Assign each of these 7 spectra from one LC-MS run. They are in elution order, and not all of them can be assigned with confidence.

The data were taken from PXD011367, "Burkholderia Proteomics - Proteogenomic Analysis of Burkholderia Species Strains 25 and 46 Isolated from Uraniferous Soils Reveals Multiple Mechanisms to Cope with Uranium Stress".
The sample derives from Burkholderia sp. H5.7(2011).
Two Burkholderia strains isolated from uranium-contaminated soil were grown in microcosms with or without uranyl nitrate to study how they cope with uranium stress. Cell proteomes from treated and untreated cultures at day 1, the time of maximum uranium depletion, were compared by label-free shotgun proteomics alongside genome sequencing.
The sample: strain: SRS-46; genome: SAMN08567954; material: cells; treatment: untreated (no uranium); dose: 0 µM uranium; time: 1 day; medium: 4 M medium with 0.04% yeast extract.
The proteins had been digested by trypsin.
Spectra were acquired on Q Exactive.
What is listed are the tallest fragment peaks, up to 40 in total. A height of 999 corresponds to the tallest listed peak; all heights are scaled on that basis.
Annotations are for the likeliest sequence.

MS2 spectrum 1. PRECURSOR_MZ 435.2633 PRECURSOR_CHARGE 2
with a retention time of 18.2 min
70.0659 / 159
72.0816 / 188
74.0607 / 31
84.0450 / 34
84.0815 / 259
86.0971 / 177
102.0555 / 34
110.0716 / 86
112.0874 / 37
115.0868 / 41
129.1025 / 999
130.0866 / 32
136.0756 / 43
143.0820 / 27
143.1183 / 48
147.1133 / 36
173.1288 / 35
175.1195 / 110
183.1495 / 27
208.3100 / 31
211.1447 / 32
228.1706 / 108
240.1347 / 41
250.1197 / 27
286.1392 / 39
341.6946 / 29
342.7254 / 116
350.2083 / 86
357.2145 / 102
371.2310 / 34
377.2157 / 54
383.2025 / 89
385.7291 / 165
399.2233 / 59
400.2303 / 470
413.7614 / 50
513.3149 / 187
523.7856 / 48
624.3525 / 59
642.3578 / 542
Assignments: -
Proposed sequence: no reliable match

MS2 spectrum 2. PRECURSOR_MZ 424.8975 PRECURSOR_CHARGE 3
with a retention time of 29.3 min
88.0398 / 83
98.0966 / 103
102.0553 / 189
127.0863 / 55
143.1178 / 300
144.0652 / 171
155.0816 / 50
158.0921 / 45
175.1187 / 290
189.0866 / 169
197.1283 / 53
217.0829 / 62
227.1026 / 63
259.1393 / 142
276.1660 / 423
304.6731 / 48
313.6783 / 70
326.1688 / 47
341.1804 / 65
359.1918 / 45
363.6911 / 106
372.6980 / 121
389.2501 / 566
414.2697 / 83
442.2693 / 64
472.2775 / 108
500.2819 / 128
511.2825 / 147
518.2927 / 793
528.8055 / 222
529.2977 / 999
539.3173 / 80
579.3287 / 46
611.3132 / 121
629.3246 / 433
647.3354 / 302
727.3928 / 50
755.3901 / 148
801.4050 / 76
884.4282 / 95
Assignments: 529.2977 b5, 518.2927 y4, 389.2501 y3, 629.3246 y5-18, 276.1660 y2, 647.3354 y5, 175.1187 y1, 528.8055 y9^2, 102.0553 Imm-E, 189.0866 a2, 755.3901 b7, 511.2825 b5-18, 259.1393 y2-17, 500.2819 y4-18, 372.6980 y6^2, 472.2775 b4, 363.6911 y6-18^2, 884.4282 b8, 88.0398 a1, 414.2697 int(TK[+14.0157]LG), 801.4050 y7, 313.6783 b6^2, 341.1804 b3-18, 227.1026 int(PE), 217.0829 b2, 127.0863 int(GP-28), 155.0816 int(GP), 727.3928 a7, 304.6731 b6-18^2, 579.3287 y10^2, 158.0921 y1-17, 359.1918 b3
Proposed sequence: DTK[+14.0157]LGPEEITR (fairly confident, 90%)
Formula: C54H93N15O20 | Precursor error: -1.1 ppm | Explained intensity: 87% | Bond coverage: 10 of 10 | Order taken from the database: none

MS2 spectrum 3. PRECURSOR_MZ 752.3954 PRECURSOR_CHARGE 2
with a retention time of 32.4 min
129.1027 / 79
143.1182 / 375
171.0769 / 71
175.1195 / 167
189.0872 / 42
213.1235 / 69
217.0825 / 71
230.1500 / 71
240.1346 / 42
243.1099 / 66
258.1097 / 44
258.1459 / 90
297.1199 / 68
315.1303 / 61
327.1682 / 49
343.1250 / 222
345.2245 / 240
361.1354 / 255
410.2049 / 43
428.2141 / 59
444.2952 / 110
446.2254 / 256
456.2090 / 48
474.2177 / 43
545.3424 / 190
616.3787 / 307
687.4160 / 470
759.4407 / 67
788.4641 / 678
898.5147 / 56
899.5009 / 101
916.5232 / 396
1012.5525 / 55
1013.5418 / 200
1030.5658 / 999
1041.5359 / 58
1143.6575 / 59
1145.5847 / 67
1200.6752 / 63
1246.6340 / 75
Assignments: 1030.5658 y10, 788.4641 y8, 687.4160 y7, 916.5232 y9, 616.3787 y6, 446.2254 a5, 361.1354 b4, 345.2245 y3, 343.1250 b4-18, 1013.5418 y10-17, 545.3424 y5, 175.1195 y1, 444.2952 y4, 899.5009 y9-17, 258.1459 int(TVG), 171.0769 b2-18, 243.1099 int(NQ), 1200.6752 y12, 1143.6575 y11, 898.5147 y9-18, 1012.5525 y10-18, 456.2090 b5-18, 474.2177 b5, 189.0872 b2, 240.1346 int(TVG-18)
Proposed sequence: TSS[+27.9949]GINQTAATVGLR (tentative, 55%) / [+27.9949]-TSSGINQTAATVGLR (doubtful, 15%) / TS[+27.9949]SGINQTAATVGLR (doubtful, 10%) / T[+27.9949]SSGINQTAATVGLR (doubtful, 5%)
Localization is not certain.

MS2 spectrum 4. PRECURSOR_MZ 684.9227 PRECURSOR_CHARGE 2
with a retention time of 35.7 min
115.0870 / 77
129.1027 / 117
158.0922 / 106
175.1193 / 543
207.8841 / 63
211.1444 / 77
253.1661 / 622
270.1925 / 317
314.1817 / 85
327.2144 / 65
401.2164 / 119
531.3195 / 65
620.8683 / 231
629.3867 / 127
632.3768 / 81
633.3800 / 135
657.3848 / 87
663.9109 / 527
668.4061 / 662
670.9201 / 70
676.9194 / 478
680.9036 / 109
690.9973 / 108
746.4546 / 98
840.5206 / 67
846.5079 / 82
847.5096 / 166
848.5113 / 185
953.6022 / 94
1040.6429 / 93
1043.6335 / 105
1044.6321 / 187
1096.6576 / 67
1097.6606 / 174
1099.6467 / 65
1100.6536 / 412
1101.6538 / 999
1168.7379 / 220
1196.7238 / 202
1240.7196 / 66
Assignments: -
Proposed sequence: not identified

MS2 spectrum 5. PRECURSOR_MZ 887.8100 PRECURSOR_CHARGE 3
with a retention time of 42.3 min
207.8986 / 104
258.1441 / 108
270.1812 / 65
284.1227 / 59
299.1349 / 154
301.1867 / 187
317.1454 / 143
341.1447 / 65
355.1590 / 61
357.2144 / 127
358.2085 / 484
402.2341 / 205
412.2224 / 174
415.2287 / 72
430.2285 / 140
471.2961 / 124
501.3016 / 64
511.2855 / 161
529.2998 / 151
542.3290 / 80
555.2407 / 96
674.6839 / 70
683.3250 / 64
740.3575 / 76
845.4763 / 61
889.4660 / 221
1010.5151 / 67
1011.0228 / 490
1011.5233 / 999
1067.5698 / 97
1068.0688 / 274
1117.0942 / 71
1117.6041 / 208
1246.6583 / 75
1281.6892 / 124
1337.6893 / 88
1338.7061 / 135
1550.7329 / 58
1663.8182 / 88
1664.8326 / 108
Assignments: 358.2085 y4, 402.2341 a5, 301.1867 y3, 412.2224 b5-18, 511.2855 b6-18, 299.1349 b4-18, 529.2998 b6, 317.1454 b4, 430.2285 b5, 357.2144 int(SGIV), 471.2961 y5, 258.1441 int(SGI), 1664.8326 b17, 1067.5698 b12, 555.2407 int(PDAAAE), 1337.6893 y13, 542.3290 y6, 1010.5151 y20^2, 270.1812 int(GIV), 341.1447 int(PDQ), 501.3016 a6, 355.1590 int(PDAA), 284.1227 int(PDA)
Proposed sequence: TASGIVIPDAAAEKPDQGE[+57.0215]VLAIGPGK (doubtful, 20%) / TASGIVIPDAAAEKPD[+57.0215]QGEVLAIGPGK (doubtful, 15%)
Localization is not certain.

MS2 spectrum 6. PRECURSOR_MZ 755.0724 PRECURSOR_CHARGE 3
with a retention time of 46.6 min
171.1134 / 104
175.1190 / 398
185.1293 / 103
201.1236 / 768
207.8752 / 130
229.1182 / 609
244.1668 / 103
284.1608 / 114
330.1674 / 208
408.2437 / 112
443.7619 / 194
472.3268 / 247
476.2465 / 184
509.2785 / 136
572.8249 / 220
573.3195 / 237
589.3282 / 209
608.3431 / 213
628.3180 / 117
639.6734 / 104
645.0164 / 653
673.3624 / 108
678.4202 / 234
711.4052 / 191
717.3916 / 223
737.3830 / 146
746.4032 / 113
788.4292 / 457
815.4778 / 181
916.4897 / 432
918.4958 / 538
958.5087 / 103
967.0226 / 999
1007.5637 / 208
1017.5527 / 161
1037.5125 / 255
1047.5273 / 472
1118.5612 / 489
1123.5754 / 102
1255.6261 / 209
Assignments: 967.0226 y17^2, 201.1236 a2, 645.0164 y17^3, 229.1182 b2, 918.4958 y16^2, 1118.5612 y10, 1047.5273 y9, 788.4292 y7, 916.4897 y8, 175.1190 y1, 678.4202 int(PPKEIL), 717.3916 y6, 572.8249 b10^2, 608.3431 b11^2, 1255.6261 y11, 589.3282 y5, 330.1674 b3, 476.2465 y4, 1017.5527 y18^2, 628.3180 y11^2, 958.5087 y17-17^2
Proposed sequence: DLTPPKEILHAMQAQITAER selected as M+1 (confident, 99%)
Formula: C98H164N28O31S | Explained intensity: 73% | Bond coverage: 12 of 19 | Order taken from the database: D1-L2, P5-L9, T17-E19

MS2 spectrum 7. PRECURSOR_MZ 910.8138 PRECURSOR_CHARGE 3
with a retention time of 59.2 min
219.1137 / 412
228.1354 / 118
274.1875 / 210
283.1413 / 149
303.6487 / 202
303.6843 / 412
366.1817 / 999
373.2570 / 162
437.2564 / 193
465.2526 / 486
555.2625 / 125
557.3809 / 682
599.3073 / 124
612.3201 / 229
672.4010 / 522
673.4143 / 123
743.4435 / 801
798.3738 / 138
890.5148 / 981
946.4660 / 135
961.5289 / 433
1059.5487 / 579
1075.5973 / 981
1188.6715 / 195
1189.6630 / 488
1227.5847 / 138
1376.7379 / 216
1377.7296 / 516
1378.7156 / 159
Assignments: 366.1817 b3, 1075.5973 y10, 890.5148 y8, 743.4435 y7, 557.3809 y5, 672.4010 y6, 1377.7296 y13+i, 465.2526 b4, 219.1137 b2, 612.3201 b5, 1376.7379 y13, 274.1875 y2, 1188.6715 y11, 437.2564 a4, 373.2570 y3, 228.1354 int(LN)
Proposed sequence: FAFVFP[+15.9949]GQGSQAVGMLNAFADLAVVR selected as M+2 (tentative, 55%) / FAFVFPGQGSQSVGMLNAFADLAVVR selected as M+2 (tentative, 40%)